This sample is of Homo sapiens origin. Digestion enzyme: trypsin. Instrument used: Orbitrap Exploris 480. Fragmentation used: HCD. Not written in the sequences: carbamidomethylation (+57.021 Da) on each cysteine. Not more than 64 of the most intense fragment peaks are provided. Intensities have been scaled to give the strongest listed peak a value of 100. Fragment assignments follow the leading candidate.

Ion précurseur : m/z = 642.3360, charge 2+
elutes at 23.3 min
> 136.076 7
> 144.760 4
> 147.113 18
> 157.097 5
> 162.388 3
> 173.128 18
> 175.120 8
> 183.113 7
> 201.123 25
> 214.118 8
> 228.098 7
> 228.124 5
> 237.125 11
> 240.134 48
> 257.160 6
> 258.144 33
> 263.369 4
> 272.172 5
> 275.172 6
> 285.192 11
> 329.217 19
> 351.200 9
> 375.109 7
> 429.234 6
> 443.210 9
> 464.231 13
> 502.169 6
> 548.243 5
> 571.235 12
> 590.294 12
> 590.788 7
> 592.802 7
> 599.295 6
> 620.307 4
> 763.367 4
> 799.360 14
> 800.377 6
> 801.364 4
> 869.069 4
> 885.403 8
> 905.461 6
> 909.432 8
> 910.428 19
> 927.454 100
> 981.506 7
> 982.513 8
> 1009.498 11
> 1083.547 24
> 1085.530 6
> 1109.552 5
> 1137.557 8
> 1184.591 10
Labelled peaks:
| m/z | ion |
|---|---|
| 927.454 | y8 |
| 240.134 | b3-H2O |
| 258.144 | b3 |
| 201.123 | b2 |
| 1083.547 | y10 |
| 910.428 | b9 |
| 147.113 | y1 |
| 173.128 | a2 |
| 464.231 | y8 2+ |
| 1009.498 | b10 |
| 1184.591 | y11 |
| 982.513 | a10 iso1 |
| 1137.557 | b11 |
| 183.113 | b2-H2O |
| 981.506 | a10 |
| 592.802 | y11 2+ |
| 275.172 | y2 |
| 257.160 | y2-H2O |
| 157.097 | int. GV |
| 763.367 | b8 |
Proposed peptide: VTGVPGTEFVQK with a sodium ion in place of a proton (+21.982 Da); the site is not settled - 90%
Source protein: Mitogen-activated protein kinase 13 (MAPK13, O15264); Location: 238-249